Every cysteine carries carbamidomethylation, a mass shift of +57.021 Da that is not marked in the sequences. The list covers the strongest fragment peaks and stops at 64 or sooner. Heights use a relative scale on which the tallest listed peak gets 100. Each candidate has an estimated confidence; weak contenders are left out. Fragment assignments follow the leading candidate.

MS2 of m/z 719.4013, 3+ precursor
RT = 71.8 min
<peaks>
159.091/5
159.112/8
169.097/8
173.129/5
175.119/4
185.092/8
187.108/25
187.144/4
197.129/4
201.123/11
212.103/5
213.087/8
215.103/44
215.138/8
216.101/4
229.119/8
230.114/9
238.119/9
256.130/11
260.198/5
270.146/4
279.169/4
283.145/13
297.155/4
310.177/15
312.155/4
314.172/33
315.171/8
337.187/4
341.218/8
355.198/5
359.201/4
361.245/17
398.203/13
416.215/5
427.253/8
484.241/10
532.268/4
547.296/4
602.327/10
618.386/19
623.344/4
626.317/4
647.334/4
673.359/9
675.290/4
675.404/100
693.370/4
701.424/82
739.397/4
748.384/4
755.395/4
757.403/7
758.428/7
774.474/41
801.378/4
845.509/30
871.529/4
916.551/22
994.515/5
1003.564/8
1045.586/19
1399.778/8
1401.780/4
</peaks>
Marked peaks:
260.198 → y2+
361.245 → y3+
618.386 → y6+
675.404 → y7+
774.474 → y8+
845.509 → y9+
916.551 → y10+
1045.586 → y11+
1399.778 → y15+
314.172 → b3+
427.253 → b4+
757.403 → b7+
739.397 → b7-H2O+
994.515 → b10-H2O+
159.112 → int. SV-CO
169.097 → int. PA
173.129 → int. TV-CO
187.108 → int. SV
187.144 → int. LT-CO
197.129 → int. LT-H2O
201.123 → int. TV
212.103 → int. TQ-H2O
215.138 → int. LT
229.119 → int. VE
230.114 → int. TQ
238.119 → int. PAS-H2O
256.130 → int. PAS
270.146 → int. TPA
355.198 → int. PASV
398.203 → int. QTPA
484.241 → int. PASVE
Best match: AVE[Methyl]LTQTPASVEAAVGGTVTIK [85%]
Molecular formula: C94H162N24O33 | Calculated mass: 2155.1736 Da | Error: +3.9 ppm | Share of listed intensity explained: 60% | Bonds covered: 11 of 21 | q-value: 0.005 | Precursor neutral mass: 2155.182 Da

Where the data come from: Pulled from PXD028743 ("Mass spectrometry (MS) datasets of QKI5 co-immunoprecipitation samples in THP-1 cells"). This sample is of Homo sapiens origin. Recorded for this sample: strain: THP-1; material: nuclear lysate; treatment: anti-QKI5 immunoprecipitation. The protein sample was treated with trypsin for digestion. Instrument: Q Exactive (fragmentation by HCD).